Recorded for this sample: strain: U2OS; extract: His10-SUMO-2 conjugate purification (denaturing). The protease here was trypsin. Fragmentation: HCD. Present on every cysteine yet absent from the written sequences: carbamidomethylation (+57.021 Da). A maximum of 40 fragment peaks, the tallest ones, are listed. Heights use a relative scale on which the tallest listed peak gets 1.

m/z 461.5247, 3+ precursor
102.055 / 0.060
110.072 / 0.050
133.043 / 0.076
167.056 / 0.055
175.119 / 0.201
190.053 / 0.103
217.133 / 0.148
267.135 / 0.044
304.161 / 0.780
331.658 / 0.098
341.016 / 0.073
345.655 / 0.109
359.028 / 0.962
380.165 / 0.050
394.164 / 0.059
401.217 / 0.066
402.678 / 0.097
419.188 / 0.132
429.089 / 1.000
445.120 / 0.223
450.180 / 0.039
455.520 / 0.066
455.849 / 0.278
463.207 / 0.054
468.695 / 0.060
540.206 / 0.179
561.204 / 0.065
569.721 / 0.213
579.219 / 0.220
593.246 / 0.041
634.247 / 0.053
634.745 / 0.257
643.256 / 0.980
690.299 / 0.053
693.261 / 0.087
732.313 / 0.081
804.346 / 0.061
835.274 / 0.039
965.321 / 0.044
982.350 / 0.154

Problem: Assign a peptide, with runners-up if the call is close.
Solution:
1. PFRCENCDER - 0.99

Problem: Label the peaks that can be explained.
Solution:
102.055	imm. E
133.043	imm. C(cam)
175.119	y1
217.133	a2
304.161	y2
345.655	b5(2+)
394.164	b6-NH3(2+)
402.678	b6(2+)
419.188	y3
455.520	prec-H2O(3+)
455.849	prec-NH3(3+)
540.206	b8(2+)
561.204	y4-H2O
569.721	y8(2+)
579.219	y4
593.246	internal FRCE
634.247	y9-H2O(2+)
634.745	y9-NH3(2+)
643.256	y9(2+)
690.299	b5
693.261	y5
804.346	b6